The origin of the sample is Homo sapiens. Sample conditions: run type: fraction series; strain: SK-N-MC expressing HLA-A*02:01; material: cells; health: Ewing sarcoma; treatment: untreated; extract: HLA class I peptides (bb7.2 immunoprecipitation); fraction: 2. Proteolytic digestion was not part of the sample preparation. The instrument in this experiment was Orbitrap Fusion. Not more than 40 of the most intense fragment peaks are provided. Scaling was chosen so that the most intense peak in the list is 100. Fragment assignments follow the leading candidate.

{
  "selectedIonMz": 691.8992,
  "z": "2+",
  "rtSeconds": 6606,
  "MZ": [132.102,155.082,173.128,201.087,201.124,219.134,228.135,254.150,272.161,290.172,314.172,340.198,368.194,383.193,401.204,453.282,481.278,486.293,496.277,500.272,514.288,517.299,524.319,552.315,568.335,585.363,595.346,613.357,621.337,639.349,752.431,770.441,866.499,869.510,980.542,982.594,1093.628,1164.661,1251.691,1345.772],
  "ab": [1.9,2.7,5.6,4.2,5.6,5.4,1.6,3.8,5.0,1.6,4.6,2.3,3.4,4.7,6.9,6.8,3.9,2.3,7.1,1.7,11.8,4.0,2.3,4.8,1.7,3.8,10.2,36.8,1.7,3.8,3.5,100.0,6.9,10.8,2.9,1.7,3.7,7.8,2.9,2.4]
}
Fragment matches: {"y1": 132.102, "y2": 219.134, "y3": 290.172, "y6": 517.299, "y9": 770.441, "y10": 869.510, "y11": 982.594, "b2": 201.124, "b3": 272.161, "b4": 401.204, "b5": 514.288, "b6": 613.357, "b9": 866.499, "b11": 980.542, "b12": 1093.628, "b13": 1164.661, "b14": 1251.691, "y9-H2O": 752.431, "b3-H2O": 254.150, "b4-H2O": 383.193, "b5-H2O": 496.277, "b6-H2O": 595.346, "a2": 173.128, "a5": 486.293, "a6": 585.363, "internal-PG": 155.082, "internal-AE": 201.087, "internal-GGI": 228.135, "internal-LAE": 314.172, "internal-PGVGG": 368.194, "internal-PGVGGI": 481.278}
Match: SLAELVPGVGGIASL
Confidence: 0.99
Formula: C62H107N15O20; Theoretical neutral mass: 1381.7817 Da; Share of listed intensity explained: 91%; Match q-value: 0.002; Source protein: Intraflagellar transport protein 140 homolog (IFT140, Q96RY7); Position in protein: 561-575; Organism: Homo sapiens; Measured neutral mass: 1381.784 Da; Residues the ladder does not order: S1-L2, P7-V9